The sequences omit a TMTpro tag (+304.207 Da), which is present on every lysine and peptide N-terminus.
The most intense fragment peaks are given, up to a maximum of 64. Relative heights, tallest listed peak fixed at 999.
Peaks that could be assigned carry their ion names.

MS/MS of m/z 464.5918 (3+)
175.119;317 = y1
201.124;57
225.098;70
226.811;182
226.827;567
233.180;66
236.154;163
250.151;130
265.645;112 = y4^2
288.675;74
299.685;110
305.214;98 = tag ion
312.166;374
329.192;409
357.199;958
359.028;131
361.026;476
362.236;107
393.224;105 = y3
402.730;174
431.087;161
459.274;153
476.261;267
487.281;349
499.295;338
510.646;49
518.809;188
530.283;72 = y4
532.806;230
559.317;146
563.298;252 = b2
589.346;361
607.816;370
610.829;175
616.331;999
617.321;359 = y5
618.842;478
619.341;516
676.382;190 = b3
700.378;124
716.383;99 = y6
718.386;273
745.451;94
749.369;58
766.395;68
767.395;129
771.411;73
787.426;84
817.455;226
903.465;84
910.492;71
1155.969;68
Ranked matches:
1. EELVSHFAR - 90%
PTMs: only the fixed ones
Molecular formula: C56[13C]7H99N15[15N]2O18
Monoisotopic mass: 1390.7530 Da
Precursor error: +0.4 ppm
Observed mass: 1390.754 Da
Residues whose order the peaks leave open: E1-E2, F7-A8
Further peaks fit a co-eluting peptide: DRVELFPGR (3+), giving 329.19 [y3], 476.26 [y4], 589.35 [y5], 718.39 [y6], 817.46 [y7]

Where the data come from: Digestion of the proteins employed trypsin. The instrument used was Orbitrap Fusion Lumos.